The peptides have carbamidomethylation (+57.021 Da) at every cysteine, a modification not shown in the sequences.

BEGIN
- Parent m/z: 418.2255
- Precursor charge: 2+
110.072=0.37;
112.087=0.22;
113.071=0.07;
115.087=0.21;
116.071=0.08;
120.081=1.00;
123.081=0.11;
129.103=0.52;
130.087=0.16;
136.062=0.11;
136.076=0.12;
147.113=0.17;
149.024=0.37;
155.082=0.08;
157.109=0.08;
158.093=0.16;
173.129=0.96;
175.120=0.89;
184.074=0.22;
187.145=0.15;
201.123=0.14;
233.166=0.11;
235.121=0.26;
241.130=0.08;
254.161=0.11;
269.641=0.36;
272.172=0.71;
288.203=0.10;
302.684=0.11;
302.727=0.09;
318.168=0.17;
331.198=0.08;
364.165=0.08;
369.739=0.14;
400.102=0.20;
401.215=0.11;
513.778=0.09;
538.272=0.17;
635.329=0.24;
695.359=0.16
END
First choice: SIPHEPR [almost certain, 99%]
Modified residues: none
Elemental formula: C36H58N12O11
Mass error: +2.0 ppm
Share of listed intensity explained: 52%
Bonds covered: 5 of 6
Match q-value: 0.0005
Protein match: 60S ribosomal protein L25 (NCU06226, Q7SBS9)
Protein positions: 63-69
Marked peaks:
175.120: y1
272.172: y2
401.215: y3
538.272: y4
269.641: y4(2+)
635.329: y5
318.168: y5(2+)
201.123: b2
157.109: y1-H2O
158.093: y1-NH3
254.161: y2-H2O
173.129: a2
235.121: int. PH
364.165: int. PHE
110.072: Imm-H
112.087: Imm-R-NH3

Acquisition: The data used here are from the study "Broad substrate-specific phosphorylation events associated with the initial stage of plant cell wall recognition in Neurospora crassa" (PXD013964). The sample originates from Neurospora crassa. Conditions of this sample: strain: FGSC 2489; genotype: wild type; medium: Vogel's salts, pre-grown on 2% sucrose; treatment: cellobiose; dose: 0.5%; time: 2 minute; extract: IMAC phosphopeptide enrichment. The protease used was trypsin. Source instrument: Q Exactive.